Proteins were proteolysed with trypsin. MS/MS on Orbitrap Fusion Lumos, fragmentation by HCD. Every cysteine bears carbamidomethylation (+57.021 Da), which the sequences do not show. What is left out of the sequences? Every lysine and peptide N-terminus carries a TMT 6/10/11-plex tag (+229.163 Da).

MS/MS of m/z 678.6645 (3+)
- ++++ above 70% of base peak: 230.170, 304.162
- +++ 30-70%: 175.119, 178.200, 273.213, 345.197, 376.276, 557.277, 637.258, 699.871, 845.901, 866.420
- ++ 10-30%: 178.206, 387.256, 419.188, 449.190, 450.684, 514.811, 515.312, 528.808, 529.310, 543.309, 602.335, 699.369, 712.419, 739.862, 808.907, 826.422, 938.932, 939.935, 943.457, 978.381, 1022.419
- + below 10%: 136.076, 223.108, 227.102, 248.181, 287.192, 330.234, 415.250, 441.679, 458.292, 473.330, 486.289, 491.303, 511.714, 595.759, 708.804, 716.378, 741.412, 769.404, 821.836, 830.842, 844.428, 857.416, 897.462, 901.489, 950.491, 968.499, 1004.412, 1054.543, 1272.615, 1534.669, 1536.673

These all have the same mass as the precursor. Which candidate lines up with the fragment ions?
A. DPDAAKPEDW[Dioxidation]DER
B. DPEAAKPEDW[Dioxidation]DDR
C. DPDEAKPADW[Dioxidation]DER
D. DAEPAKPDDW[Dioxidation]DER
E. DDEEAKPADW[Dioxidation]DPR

A, sequence DPDAAKPEDW[Dioxidation]DER. Series b and y, matched ions: 9 for A, 2 for B, 7 for C, 6 for D and 2 for E.

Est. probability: 90%
Peak identities: y1 175.119 | intact tag 230.170 | y2 304.162 | b1 345.197 | y3 419.188 | b6 2+ 528.808 | b6 2+ M+1 529.310 | b3 557.277 | y4 637.258 | b9 2+ 699.369 | internal PDAAK 712.419 | y7 978.381